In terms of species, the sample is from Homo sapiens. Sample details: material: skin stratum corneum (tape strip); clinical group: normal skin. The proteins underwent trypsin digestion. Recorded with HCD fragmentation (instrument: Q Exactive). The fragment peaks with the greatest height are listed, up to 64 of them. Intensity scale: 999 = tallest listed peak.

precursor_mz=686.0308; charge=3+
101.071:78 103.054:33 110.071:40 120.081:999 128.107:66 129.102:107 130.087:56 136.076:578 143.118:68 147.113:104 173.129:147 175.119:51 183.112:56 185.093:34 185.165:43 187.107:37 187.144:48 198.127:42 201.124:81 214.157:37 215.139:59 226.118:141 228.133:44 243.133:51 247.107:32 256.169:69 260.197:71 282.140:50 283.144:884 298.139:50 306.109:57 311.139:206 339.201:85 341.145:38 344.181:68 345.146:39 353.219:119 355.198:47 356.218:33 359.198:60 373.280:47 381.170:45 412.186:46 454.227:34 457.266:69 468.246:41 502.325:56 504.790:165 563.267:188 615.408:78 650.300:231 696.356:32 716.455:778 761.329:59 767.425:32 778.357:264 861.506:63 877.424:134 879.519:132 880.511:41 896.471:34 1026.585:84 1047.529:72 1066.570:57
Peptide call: VTDPQLLELGLVQSPD(-18.01)GHR - 85%
Modified residues: dehydration on D16
Chemical formula: C90H146N26O29
Precursor error: -2.1 ppm
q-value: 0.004
Protein match: BPI fold-containing family A member 1 (BPIFA1, Q9NP55)
Neutral mass: 2055.071 Da
Residues the ladder does not order: V1-T2, D3-L7, P15-H18
Assigned peaks:
  175.12 y1
  563.27 y5
  282.14 y5(2+)
  650.30 y6
  778.36 y7
  877.42 y8
  1047.53 y10
  201.12 b2
  767.43 b7
  896.47 b8
  1066.57 b10
  761.33 y7-17
  381.17 y7-17(2+)
  183.11 b2-18
  298.14 b3-18
  173.13 a2
  339.20 int. PQL
  341.15 int. DPQ
  356.22 int. LLE
  454.23 int. DPQL
  101.07 immonium Q
  110.07 immonium H